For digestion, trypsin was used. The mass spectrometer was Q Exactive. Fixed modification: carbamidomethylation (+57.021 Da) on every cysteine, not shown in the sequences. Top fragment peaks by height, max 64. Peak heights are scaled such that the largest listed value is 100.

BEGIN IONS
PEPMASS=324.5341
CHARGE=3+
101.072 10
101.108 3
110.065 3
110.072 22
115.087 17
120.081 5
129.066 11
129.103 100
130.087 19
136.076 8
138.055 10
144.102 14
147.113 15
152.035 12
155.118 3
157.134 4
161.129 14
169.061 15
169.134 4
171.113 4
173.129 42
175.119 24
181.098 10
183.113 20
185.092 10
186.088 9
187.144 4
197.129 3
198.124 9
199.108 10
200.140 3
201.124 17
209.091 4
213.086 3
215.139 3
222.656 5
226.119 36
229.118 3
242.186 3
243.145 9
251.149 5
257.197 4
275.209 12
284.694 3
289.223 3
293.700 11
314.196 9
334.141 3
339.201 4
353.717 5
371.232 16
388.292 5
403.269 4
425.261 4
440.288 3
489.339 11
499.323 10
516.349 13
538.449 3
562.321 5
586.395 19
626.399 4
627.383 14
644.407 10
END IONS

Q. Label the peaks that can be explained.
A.
y1-18: 129.103
y5: 586.395
y1-17: 130.087
y1: 147.113
b2-17: 169.061
y2: 275.209
y4: 489.339
y5^2: 293.700
immonium Q: 101.072
b2: 186.088
y3: 388.292
y2-18: 257.197
y5-18^2: 284.694
immonium K: 101.108

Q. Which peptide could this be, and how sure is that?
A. {"GQTVPTIKK": "99%"}

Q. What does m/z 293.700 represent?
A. The signal at m/z 293.700 corresponds to y5^2, namely the last 5 residues (PTIKK), charge 2+.

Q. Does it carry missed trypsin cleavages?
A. Total missed: 1 (after K8).